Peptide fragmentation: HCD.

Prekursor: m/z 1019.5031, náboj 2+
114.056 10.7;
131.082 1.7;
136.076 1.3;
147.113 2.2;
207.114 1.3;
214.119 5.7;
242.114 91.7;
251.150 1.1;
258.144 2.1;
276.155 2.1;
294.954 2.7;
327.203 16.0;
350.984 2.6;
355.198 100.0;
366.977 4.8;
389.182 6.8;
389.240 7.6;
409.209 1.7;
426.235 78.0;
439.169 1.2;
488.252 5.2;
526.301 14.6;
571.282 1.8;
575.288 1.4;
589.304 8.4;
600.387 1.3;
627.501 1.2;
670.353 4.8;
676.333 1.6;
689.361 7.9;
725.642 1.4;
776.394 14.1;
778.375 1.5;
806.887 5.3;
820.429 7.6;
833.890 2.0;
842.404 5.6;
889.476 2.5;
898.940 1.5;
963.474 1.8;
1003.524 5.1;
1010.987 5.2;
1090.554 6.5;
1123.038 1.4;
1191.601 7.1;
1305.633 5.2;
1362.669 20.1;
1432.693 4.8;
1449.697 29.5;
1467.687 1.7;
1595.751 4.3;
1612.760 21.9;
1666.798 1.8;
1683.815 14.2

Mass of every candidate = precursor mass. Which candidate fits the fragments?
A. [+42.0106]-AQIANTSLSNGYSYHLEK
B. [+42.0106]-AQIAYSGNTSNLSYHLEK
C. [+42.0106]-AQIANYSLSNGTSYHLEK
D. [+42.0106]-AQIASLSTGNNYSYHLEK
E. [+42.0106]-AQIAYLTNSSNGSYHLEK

[+42.0106]-AQIAYSGNTSNLSYHLEK, listed as B.

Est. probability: 0.99
Peak identities: b3 (355.198) | b2 (242.114) | b4 (426.235) | y13 (1449.697) | y14 (1612.760) | y12 (1362.669) | a3 (327.203) | y4 (526.301) | y15 (1683.815) | y6 (776.394) | b1 (114.056) | b5 (589.304) | y5 (689.361) | y3 (389.240) | y10 (1191.601) | y9 (1090.554) | a2 (214.119) | y15++ (842.404) | y14++ (806.887) | p-NH3++ (1010.987) | y11 (1305.633) | y8 (1003.524) | y14-NH3 (1595.751) | y7 (889.476) | y1 (147.113) | y2 (276.155) | y2-H2O (258.144) | y15-NH3++ (833.890) | b5-H2O (571.282) | b4-NH3 (409.209) | b6 (676.333) | y16++ (898.940) | imm(Y) (136.076) | HL internal (251.150)